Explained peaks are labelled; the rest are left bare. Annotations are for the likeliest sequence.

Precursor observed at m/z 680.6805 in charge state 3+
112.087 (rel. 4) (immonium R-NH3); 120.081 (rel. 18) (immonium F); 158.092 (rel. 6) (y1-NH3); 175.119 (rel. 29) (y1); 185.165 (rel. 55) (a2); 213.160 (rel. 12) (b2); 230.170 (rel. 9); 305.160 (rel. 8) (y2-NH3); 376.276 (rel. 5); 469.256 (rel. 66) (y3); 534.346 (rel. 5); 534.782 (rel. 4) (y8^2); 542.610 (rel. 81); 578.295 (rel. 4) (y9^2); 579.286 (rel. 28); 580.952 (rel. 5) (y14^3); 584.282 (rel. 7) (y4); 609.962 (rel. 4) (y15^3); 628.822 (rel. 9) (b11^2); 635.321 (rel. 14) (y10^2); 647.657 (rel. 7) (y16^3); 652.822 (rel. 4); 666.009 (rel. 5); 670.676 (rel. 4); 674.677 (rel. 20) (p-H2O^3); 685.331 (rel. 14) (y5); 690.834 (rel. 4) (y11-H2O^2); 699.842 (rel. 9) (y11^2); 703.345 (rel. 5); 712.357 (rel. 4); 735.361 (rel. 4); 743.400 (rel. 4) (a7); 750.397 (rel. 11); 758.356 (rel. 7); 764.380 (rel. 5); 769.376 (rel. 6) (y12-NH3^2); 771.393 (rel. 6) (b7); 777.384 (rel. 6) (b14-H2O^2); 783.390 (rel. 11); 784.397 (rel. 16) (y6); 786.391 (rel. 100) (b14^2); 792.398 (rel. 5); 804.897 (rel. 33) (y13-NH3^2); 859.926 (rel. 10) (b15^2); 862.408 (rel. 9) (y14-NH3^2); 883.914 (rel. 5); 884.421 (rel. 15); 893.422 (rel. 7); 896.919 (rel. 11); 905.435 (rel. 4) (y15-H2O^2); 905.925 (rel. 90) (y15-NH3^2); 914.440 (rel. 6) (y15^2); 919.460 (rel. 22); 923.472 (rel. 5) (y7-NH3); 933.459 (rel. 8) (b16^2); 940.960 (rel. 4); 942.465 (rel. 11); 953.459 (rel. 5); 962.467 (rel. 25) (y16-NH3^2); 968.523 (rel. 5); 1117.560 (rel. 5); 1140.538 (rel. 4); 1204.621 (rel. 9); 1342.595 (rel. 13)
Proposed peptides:
* VISDARENSQRVTDFFR [0.98]
Elemental formula: C87H138N28O29
Theoretical neutral mass: 2039.0185 Da
Bond coverage: 13 of 16
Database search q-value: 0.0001
Precursor neutral mass: 2039.020 Da

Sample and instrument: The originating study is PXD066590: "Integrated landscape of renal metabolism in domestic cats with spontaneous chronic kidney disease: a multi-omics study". The sample comes from Felis catus. Protease used: trypsin. The mass spectrometer was Orbitrap Fusion Lumos.